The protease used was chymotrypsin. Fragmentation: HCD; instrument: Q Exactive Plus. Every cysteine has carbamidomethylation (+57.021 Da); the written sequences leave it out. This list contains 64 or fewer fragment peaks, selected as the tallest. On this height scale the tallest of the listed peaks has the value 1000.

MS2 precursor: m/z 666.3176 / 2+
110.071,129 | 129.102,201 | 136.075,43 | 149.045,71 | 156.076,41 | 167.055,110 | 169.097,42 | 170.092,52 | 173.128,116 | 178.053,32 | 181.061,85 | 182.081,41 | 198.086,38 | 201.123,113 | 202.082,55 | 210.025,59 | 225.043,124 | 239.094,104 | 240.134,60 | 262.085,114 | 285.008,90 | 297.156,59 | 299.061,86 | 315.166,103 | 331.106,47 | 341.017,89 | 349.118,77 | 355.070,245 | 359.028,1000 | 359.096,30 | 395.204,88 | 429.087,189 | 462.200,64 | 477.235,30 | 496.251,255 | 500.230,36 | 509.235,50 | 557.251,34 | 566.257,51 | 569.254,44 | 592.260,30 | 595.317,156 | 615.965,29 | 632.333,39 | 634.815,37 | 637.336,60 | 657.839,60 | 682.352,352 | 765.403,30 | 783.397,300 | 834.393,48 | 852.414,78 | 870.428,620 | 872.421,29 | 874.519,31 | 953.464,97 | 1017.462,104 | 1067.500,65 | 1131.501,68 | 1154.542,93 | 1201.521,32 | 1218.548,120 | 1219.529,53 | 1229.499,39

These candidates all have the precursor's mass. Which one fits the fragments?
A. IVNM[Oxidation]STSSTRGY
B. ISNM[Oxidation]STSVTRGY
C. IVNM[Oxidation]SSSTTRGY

Answer B: ISNM[Oxidation]STSVTRGY.

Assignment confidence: 0.99
Interpreted peaks:
- immonium Y, 136.075
- a2, 173.128
- y1, 182.081
- b2, 201.123
- internal SN, 202.082
- internal NM[Oxidation], 262.085
- b3-H2O, 297.156
- b3, 315.166
- internal SNM[Oxidation]-H2O, 331.106
- internal SNM[Oxidation], 349.118
- y3, 395.204
- b4, 462.200
- y9-CH4SO(2+), 477.235
- y4, 496.251
- y9-H2O(2+), 500.230
- y9(2+), 509.235
- y10-H2O(2+), 557.251
- y10(2+), 566.257
- y5, 595.317
- y6, 682.352
- y7, 783.397
- y8-H2O, 852.414
- y8, 870.428
- y9-CH4SO, 953.464
- y9, 1017.462
- y10, 1131.501
- y11-CH4SO, 1154.542
- y11-NH3, 1201.521
- y11, 1218.548